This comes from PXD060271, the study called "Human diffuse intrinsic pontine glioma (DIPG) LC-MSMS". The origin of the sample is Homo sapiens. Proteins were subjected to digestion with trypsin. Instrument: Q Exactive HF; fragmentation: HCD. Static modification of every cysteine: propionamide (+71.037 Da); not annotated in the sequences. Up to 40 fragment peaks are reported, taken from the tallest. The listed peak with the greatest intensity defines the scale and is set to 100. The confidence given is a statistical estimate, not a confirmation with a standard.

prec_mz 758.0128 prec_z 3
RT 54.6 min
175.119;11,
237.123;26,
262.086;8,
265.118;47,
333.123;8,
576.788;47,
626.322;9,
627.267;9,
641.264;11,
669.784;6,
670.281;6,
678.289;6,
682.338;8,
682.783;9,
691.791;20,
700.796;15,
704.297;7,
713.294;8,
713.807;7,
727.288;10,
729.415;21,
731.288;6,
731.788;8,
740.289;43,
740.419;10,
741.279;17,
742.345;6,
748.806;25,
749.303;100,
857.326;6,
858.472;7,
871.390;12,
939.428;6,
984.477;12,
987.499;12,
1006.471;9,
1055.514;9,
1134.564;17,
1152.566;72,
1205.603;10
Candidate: M[+15.9949]NAQETATGM[+15.9949]AFEEPIDEKK (strong, 90%)
Modifications: oxidation on M1 and oxidation on M10
Elemental formula: C94H150N24O37S2
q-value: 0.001
From protein: 17S U2 SnRNP complex component HTATSF1 (HTATSF1, O43719)
Protein positions: 411-430
Organism: Homo sapiens
Precursor neutral mass: 2271.017 Da
Residues the ladder does not order: M1-N2, Q4-M10, P15-K20
Peaks accounted for: 262.086 -> b2, 333.123 -> b3, 729.415 -> y6, 987.499 -> y8, 1134.564 -> y9, 1205.603 -> y10